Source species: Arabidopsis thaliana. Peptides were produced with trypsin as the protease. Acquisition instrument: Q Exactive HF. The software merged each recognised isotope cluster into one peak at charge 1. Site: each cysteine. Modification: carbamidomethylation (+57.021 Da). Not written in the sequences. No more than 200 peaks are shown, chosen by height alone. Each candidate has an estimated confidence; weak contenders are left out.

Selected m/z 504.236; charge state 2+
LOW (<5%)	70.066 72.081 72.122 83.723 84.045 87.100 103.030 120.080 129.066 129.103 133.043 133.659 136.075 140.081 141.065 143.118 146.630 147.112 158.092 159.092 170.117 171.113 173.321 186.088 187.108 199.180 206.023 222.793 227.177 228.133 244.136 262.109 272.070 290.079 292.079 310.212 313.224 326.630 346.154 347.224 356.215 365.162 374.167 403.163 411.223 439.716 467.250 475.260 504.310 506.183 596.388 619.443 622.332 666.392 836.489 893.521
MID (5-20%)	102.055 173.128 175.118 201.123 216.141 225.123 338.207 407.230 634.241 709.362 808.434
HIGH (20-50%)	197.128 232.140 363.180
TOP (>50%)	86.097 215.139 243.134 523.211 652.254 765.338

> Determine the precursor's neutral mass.
1006.457 Da = 2 × (m/z − 1.00728).

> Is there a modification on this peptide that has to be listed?
No, none to report.

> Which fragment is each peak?
175.118,y1
232.140,y2
363.180,y3
523.211,y4
262.109,y4²⁺
652.254,y5
326.630,y5²⁺
765.338,y6
439.716,y7²⁺
243.134,b2
356.215,b3
158.092,y1-NH3
346.154,y3-NH3
506.183,y4-NH3
634.241,y5-H2O
374.167,y6-H2O²⁺
225.123,b2-H2O
338.207,b3-H2O
467.250,b4-H2O
102.055,a1
215.139,a2
199.180,int LL-CO
227.177,int LL
272.070,int EC-H2O
290.079,int EC
292.079,int CM
403.163,int LEC
84.045,immonium E-H2O
86.097,immonium L/I
133.043,immonium C(cam)
87.100,immonium L/I 13C
216.141,a2 13C
244.136,b2 13C

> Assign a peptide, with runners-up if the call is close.
ELLECMGR
Posterior probability: 99%
Runners-up: none found

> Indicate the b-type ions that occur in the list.
b2 and b3.

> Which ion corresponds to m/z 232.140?
The peak at m/z 232.140 is assigned to y2, which represents the last 2 residues (GR), charge 1+.